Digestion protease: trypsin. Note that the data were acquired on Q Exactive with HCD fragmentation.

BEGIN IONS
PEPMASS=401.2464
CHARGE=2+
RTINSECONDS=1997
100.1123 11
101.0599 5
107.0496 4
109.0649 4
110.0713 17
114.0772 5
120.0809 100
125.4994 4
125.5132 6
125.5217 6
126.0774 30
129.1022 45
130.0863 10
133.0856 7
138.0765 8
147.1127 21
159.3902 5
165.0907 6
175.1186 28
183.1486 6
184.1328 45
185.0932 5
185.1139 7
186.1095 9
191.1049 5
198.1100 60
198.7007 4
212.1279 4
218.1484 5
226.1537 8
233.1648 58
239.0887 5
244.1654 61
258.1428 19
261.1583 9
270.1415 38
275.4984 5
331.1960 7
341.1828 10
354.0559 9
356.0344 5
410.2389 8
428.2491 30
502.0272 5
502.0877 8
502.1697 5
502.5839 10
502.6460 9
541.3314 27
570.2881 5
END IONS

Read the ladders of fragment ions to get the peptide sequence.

A neutral mass of 800.478 Da follows from the precursor at m/z 401.2464 with charge 2+.

From the C-terminus, the y series, with water plus one proton (19.018) as its origin:
y1 147.1127: +128.0949 = K
y2 244.1654: +97.0527 = P
y3 331.1960: +87.0306 = S
y4 428.2491: +97.0531 = P
y5 541.3314: +113.0823 = L/I
Last y -> MH+ (whole peptide): 260.15 = a gap that could be F + L/I

Partial sequence: <gap 260.15>LPSPK. L is written for L/I.

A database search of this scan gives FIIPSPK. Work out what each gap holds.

Gap 260.15 -> FI (260.152)
Calculated mass 800.480 Da; observed 800.478 Da.

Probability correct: 0.99
Identified fragments: 120.0809 = Imm-F | 129.1022 = y1-H2O | 130.0863 = y1-NH3 | 147.1127 = y1 | 185.0932 = internal PS | 226.1537 = y2-H2O | 233.1648 = a2 | 244.1654 = y2 | 261.1583 = b2 | 331.1960 = y3 | 410.2389 = y4-H2O | 428.2491 = y4 | 541.3314 = y5